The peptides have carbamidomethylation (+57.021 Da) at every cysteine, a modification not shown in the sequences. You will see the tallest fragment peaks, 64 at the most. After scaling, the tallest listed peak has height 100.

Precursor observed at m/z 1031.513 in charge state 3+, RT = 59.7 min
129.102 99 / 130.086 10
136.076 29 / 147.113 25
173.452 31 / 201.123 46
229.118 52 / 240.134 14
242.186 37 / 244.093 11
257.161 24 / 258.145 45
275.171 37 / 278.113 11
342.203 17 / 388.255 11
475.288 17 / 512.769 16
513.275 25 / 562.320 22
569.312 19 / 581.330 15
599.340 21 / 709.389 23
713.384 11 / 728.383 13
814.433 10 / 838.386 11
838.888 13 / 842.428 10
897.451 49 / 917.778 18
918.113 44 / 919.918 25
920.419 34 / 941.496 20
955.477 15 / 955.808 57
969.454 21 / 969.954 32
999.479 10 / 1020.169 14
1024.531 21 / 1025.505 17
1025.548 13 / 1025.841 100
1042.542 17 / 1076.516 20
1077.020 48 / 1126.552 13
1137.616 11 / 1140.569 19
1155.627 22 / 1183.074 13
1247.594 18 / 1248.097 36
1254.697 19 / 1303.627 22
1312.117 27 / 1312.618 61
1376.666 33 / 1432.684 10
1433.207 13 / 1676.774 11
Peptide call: EVLKEENVTIVYNEEYDKGMFSSIQK
Conf.: 99%
Mods: none | Elemental formula: C137H214N32O47S | Monoisotopic mass: 3091.5060 Da | Share of listed intensity explained: 87% | Bonds covered: 22 of 25 | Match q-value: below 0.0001 | Protein: Glycosyltransferase (SMUL_2093, A0AA86APP2) | Taxon: Sulfurospirillum multivorans | Observed mass: 3091.517 Da | Stretches of unproven order: E1-V2, N13-E14, G19-M20
Ion assignments: 1025.841 (prec-NH3³⁺); 129.102 (y(1)-H2O); 1312.618 (y(22)²⁺+i); 229.118 (b(2)); 897.451 (y(8)); 1077.020 (y(18)²⁺+i); 201.123 (a(2)); 258.145 (y(2)-NH3); 918.113 (y(23)³⁺+i); 275.171 (y(2)); 242.186 (internal LK); 1248.097 (y(21)²⁺+i); 920.419 (y(15)²⁺+i); 969.954 (y(16)²⁺+i); 136.076 (Imm-Y); 1312.117 (y(22)²⁺); 513.275 (y(9)²⁺); 147.113 (y(1)); 919.918 (y(15)²⁺); 257.161 (y(2)-H2O); 709.389 (y(6)); 562.320 (y(5)); 1155.627 (b(10)); 1303.627 (y(11)); 969.454 (y(16)²⁺); 1024.531 (b(9)-H2O); 599.340 (b(5)); 941.496 (b(8)); 1076.516 (y(18)²⁺); 1140.569 (y(10)); 569.312 (b(10)-H2O²⁺); 1254.697 (b(11)); 917.778 (y(23)³⁺); 1247.594 (y(21)²⁺); 342.203 (b(3)); 1025.505 (prec-H2O³⁺); 1042.542 (b(9)); 475.288 (y(4)); 512.769 (b(9)-H2O²⁺); 581.330 (b(5)-H2O); 955.477 (y(24)³⁺); 1183.074 (y(20)²⁺); 728.383 (b(6)); 1025.548 (y(9)); 838.888 (y(14)²⁺+i); 1137.616 (b(10)-H2O); 388.255 (y(3)); 244.093 (internal EN); 838.386 (y(14)²⁺); 278.113 (internal YN); 1432.684 (y(12)); 842.428 (b(7)); 130.086 (y(1)-NH3); 814.433 (a(7))

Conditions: The study's record names Sulfurospirillum multivorans and Sulfurospirillum cavolei NBRC 109482. Experimental condition: material: cells; extract: crude extract, short SDS gel cleanup. Digestion: trypsin. Run on Orbitrap Fusion, fragmented with HCD.